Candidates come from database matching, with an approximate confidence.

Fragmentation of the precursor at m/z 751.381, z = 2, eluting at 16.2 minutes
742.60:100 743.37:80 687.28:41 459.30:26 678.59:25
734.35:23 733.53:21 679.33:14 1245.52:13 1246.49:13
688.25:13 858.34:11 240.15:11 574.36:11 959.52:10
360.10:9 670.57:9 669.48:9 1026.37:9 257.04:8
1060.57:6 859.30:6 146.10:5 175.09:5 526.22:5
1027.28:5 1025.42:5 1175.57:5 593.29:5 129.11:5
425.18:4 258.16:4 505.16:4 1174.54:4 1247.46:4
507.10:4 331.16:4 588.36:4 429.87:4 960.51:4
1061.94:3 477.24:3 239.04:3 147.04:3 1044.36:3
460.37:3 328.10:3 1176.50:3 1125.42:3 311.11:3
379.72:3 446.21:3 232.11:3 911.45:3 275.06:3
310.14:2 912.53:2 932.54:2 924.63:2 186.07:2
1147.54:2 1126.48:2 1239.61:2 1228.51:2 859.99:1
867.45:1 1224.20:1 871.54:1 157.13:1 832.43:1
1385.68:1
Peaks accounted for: 360.10 y3; 459.30 y4; 574.36 y5; 858.34 y7; 429.87 y7++; 959.52 y8; 1060.57 y9; 1174.54 y10; 1245.52 y11; 687.28 y12++; 257.04 b2; 328.10 b3; 129.11 y1-H2O; 239.04 b2-H2O; 240.15 b2-NH3; 310.14 b3-H2O; 311.11 b3-NH3; 425.18 b4-NH3; 526.22 b5-NH3; 911.45 b8-NH3; 1025.42 b9-H2O; 1026.37 b9-NH3; 1125.42 b10-NH3; 669.48 b12-H2O++; 678.59 y12-H2O++ or b12++; 742.60 parent-H2O++; 460.37 y4 isotope; 859.30 y7 isotope; 960.51 y8 isotope; 1027.28 b9-NH3 isotope; 1126.48 b10-NH3 isotope; 1246.49 y11 isotope
Match: QQANTTHFDVGRK
Reliability: 0.99
PTMs: none | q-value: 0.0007 | Order taken from the database: H7-F8, G11-K13

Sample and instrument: The enzyme used for digestion was trypsin. Spectra from Orbitrap Fusion, fragmentation method HCD. Fragment m/z values are accurate only to about 0.5.